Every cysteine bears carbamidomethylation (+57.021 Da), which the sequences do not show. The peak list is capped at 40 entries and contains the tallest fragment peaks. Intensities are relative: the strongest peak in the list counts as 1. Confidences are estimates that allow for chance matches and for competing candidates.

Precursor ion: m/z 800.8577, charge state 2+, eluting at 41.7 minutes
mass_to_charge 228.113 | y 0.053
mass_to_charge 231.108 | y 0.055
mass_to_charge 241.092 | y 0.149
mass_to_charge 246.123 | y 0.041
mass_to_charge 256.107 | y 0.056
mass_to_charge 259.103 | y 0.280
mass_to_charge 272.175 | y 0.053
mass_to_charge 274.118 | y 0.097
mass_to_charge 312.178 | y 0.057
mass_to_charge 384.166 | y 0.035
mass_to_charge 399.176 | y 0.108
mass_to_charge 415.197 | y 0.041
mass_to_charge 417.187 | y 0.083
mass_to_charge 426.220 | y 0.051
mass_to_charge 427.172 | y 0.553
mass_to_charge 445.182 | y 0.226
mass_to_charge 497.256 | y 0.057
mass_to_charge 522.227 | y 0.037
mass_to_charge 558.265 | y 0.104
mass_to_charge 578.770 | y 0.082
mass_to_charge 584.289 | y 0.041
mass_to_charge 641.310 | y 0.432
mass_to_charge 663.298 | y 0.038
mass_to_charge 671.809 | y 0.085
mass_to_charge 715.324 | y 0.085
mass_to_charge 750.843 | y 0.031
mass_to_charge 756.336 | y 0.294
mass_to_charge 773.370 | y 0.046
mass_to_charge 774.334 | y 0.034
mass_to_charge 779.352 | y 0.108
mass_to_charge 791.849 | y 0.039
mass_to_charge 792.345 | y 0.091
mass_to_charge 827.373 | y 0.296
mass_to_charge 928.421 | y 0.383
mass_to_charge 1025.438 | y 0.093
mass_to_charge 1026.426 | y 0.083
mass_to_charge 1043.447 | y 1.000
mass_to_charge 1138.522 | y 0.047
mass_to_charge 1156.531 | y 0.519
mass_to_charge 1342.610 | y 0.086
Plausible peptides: {"[Carbamyl]-GASWIDTADGSANHR": "99%"}
Theoretical neutral mass: 1599.7026 Da; Intensity explained: 93%; Bond coverage: 13 of 14; Protein match: Inactive C-alpha-formylglycine-generating enzyme 2 (SUMF2, Q8NBJ7); Residues: 254-268; Order not shown by the fragments: H14-R15
Assignments: 312.178 [y2]; 426.220 [y3]; 497.256 [y4]; 584.289 [y5]; 641.310 [y6]; 756.336 [y7]; 827.373 [y8]; 928.421 [y9]; 1043.447 [y10]; 522.227 [y10 2+]; 1156.531 [y11]; 578.770 [y11 2+]; 1342.610 [y12]; 671.809 [y12 2+]; 715.324 [y13 2+]; 750.843 [y14 2+]; 259.103 [b3]; 445.182 [b4]; 558.265 [b5]; 774.334 [b7]; 1025.438 [y10-H2O]; 1026.426 [y10-NH3]; 1138.522 [y11-H2O]; 663.298 [y12-NH3 2+]; 241.092 [b3-H2O]; 427.172 [b4-H2O]; 231.108 [a3]; 417.187 [a4]; 791.849 [prec-H2O 2+]; 792.345 [prec-NH3 2+]; 246.123 [int. SW-CO]; 256.107 [int. SW-H2O]; 274.118 [int. SW]; 415.197 [int. WID]

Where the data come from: The sample was obtained from Homo sapiens. The sample: strain: BT-474; material: cultured breast cancer cells; extract: full proteome, hydrophilic strong anion exchange fractionation; fraction: 11. Digestion: trypsin. Fragmentation by HCD.